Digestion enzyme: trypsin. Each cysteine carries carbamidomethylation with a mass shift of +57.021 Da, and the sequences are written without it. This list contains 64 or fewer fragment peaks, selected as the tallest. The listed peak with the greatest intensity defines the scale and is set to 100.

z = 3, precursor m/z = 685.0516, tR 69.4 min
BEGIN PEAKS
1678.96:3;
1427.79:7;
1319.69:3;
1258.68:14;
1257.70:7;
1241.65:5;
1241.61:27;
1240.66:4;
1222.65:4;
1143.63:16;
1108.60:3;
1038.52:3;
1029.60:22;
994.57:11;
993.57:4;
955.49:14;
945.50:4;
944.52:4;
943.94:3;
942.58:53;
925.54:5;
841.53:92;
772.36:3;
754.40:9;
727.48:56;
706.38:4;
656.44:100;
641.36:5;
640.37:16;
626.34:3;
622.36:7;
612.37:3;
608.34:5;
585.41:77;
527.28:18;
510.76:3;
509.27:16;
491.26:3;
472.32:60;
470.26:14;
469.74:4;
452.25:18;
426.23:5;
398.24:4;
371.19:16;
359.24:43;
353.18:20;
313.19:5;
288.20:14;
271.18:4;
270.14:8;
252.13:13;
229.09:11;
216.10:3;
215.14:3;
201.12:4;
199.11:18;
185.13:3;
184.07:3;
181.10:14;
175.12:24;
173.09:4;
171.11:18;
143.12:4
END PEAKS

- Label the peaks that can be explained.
  175.12 (y1), 288.20 (y2), 359.24 (y3), 472.32 (y4), 585.41 (y5), 656.44 (y6), 727.48 (y7), 841.53 (y8), 942.58 (y9), 1029.60 (y10), 1143.63 (y11), 1257.70 (y12), 1427.79 (y14), 426.23 (b5), 527.28 (b6), 626.34 (b7), 271.18 (y2-NH3), 925.54 (y9-NH3), 1240.66 (y12-NH3), 509.27 (b6-H2O), 608.34 (b7-H2O), 398.24 (a5), 143.12 (int GI-CO), 171.11 (int GI), 173.09 (int TA), 181.10 (int PT-H2O), 185.13 (int AL), 199.11 (int PT), 201.12 (int TV), 216.10 (int TN), 229.09 (int NN), 252.13 (int PTA-H2O), 270.14 (int PTA), 371.19 (int PTAT), 470.26 (int PTATV), 1241.65 (y12-NH3 M+1)

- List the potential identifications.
  1. GVPTATVGINNSTNAALLAIR (secure)

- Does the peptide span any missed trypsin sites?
  No.

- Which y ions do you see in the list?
  y1, y2, y3, y4, y5, y6, y7, y8, y9, y10, y11, y12 and y14.

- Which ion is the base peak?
  The signal at m/z 656.44 corresponds to y6, namely the last 6 residues (ALLAIR), charge 1+.